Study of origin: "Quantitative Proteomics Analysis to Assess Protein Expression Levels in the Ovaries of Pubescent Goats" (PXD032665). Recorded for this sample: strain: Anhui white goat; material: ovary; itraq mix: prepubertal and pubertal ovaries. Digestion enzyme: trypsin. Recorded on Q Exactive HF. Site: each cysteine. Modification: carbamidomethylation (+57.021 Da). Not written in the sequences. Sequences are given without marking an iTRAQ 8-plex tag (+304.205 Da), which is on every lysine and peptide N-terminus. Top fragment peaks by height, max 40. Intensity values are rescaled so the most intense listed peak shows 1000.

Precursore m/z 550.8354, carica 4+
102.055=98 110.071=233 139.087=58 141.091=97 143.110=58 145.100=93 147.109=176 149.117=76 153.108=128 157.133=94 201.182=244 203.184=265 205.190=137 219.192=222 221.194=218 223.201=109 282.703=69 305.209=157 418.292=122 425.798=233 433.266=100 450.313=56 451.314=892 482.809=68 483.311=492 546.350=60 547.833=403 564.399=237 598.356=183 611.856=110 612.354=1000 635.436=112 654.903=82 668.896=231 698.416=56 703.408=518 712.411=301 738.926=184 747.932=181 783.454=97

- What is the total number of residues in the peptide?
  12 residues.

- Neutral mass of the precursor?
  The calculation (m/z − 1.00728) × 4 returns 2199.312 Da.

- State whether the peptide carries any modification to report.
  No, none.

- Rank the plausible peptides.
  LKDEEISAAAIK
Confidence in the match: 99%

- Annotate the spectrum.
  451.314 [y1], 564.399 [y2], 282.703 [y2++], 635.436 [y3], 418.292 [b1], 425.798 [b2++], 483.311 [b3++], 547.833 [b4++], 612.354 [b5++], 668.896 [b6++], 712.411 [b7++], 747.932 [b8++], 783.454 [b9++], 703.408 [b7-H2O++], 738.926 [b8-H2O++], 102.055 [Imm-E], 305.209 [intact tag]

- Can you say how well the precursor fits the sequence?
  The theoretical value, m/z 550.8383, yields a relative error of -5.3 ppm.

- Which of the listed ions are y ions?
  y1, y2 and y3.

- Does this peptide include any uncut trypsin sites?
  Yes, 1; the enzyme did not cut after K2.

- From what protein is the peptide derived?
  Rho-associated protein kinase (ROCK2, A0A452EFS7), residues 1002 to 1013 (not unique: other genes encoding it, 7).